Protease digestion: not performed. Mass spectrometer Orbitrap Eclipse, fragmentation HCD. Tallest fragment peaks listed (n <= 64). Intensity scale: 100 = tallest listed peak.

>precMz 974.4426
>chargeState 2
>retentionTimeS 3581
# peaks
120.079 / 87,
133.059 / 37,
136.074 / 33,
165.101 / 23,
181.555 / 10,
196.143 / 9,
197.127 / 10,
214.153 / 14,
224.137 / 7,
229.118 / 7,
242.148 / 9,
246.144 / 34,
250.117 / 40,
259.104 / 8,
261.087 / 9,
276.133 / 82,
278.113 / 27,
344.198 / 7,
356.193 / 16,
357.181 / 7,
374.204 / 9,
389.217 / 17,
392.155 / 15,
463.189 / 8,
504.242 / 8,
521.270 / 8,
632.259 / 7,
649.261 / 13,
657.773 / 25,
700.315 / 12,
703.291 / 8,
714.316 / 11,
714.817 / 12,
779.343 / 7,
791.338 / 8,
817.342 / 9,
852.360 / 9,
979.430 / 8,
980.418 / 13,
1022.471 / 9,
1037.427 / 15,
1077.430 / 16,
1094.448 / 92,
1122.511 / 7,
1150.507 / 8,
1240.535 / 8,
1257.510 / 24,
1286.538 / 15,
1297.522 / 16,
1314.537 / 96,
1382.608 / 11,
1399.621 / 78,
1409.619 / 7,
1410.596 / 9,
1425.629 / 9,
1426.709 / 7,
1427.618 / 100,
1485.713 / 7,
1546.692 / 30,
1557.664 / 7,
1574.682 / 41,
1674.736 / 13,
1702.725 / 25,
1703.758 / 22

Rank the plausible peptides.
NYNAGDRSTDYGIFQIN
Match confidence: 99%
Competing matches: none in contention

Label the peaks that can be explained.
1427.62 [b13]; 1314.54 [b12]; 1094.45 [b10]; 120.08 [imm. F]; 276.13 [int FQ]; 1399.62 [a13]; 1574.68 [b14]; 250.12 [a2]; 133.06 [y1]; 246.14 [y2]; 136.07 [imm. Y]; 1546.69 [a14]; 278.11 [b2]; 1702.73 [b15]; 657.77 [b12²⁺]; 1257.51 [b11]; 389.22 [int IFQ]; 1077.43 [b10-NH3]; 1297.52 [b12-NH3]; 356.19 [y3-H2O]; 1286.54 [a12]; 392.16 [b3]; 214.15 [int QI-CO]; 649.26 [b12-NH3²⁺]; 714.82 [b13²⁺ 13C]; 714.32 [b13²⁺]; 242.15 [int QI]; 1410.60 [b13-NH3]; 261.09 [b2-NH3]; 374.20 [y3]; 791.34 [b7]; 979.43 [b9]; 504.24 [y4-NH3]; 463.19 [b4]; 521.27 [y4]; 1485.71 [y13]; 357.18 [y3-NH3]; 779.34 [b14-NH3²⁺]; 229.12 [y2-NH3]; 1409.62 [b13-H2O]; 1557.66 [b14-NH3]

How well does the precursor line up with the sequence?
Calc. m/z 974.4452, error -2.7 ppm.